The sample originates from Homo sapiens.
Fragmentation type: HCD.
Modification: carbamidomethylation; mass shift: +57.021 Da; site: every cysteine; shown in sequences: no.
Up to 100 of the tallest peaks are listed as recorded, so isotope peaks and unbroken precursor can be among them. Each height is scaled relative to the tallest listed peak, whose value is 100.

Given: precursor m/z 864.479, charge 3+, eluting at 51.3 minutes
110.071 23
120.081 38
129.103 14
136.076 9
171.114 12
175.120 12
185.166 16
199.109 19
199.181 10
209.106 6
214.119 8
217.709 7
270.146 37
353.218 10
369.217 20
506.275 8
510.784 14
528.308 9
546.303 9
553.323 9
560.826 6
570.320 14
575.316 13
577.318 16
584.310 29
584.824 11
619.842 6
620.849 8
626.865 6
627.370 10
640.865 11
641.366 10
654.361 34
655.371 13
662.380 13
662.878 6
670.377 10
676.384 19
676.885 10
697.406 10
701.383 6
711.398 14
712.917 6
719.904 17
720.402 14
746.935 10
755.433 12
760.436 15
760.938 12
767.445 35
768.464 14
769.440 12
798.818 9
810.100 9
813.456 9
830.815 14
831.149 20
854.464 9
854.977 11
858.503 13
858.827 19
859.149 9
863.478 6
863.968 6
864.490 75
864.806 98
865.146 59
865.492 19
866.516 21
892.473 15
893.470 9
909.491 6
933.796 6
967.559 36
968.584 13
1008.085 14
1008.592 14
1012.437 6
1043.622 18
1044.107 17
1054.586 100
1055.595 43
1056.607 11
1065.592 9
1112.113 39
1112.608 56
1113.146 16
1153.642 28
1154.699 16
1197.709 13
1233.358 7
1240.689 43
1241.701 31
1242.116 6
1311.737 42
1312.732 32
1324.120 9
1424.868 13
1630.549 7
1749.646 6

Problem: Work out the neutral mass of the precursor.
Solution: It is 2590.415 Da, since (m/z − 1.00728) × 3 gives that value.

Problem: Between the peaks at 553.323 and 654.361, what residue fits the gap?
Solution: The distance between the peaks is 101.038, which fits the residue mass of threonine (T), 101.048.

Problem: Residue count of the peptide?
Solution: The peptide has 24 residues.

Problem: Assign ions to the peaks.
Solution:
- y1 +R, 175.120
- y4 +SKY, 553.323
- y5 +T, 654.361
- y6 +L, 767.445
- y7 +V, 866.516
- y8 +T, 967.559
- y9 +S, 1054.586
- y10 +V, 1153.642
- y11 +S, 1240.689
- y11²⁺, 620.849
- y12 +A, 1311.737
- y13²⁺ +L, 712.917
- y18²⁺, 1008.085
- y20²⁺ +HA, 1112.113
- b2 +TP, 199.109
- b3 +A, 270.146
- b4 +V, 369.217
- b5 +H, 506.275
- b6 +A, 577.318
- b9 +SLD, 892.473
- b10²⁺ +K, 510.784
- b11²⁺ +F, 584.310
- b12²⁺ +L, 640.865
- b13²⁺ +A, 676.384
- b14²⁺ +S, 719.904
- b15²⁺ +V, 769.440
- b11-H2O²⁺, 575.316
- b15-H2O²⁺, 760.436
- b17-H2O²⁺, 854.464
- a2, 171.114
- internal HA, 209.106
- immonium H, 110.071
- immonium F, 120.081
- immonium Y, 136.076
- b12²⁺ M+1, 641.366
- b13²⁺ M+1, 676.885
- b14²⁺ M+1, 720.402
- b15-H2O²⁺ M+1, 760.938
- b9 M+1, 893.470
- y18²⁺ M+1, 1008.592
- y9 M+1, 1055.595
- y9 M+2, 1056.607
- y20²⁺ M+1, 1112.608
- y11 M+1, 1241.701
- y12 M+1, 1312.732

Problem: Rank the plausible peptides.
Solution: TPAVHASLDKFLASVSTVLTSKYR - almost certain

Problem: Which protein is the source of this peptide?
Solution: Hemoglobin subunit alpha (HBA1, P69905), residues 119 to 142.

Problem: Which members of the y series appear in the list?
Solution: y1, y4, y5, y6, y7, y8, y9, y10, y11, y12, y13, y18 and y20.

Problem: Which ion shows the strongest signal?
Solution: You are looking at y9 at m/z 1054.586, which corresponds to the last 9 residues (STVLTSKYR), charge 1+.

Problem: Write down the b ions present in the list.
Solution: b2, b3, b4, b5, b6, b9, b10, b11, b12, b13, b14 and b15.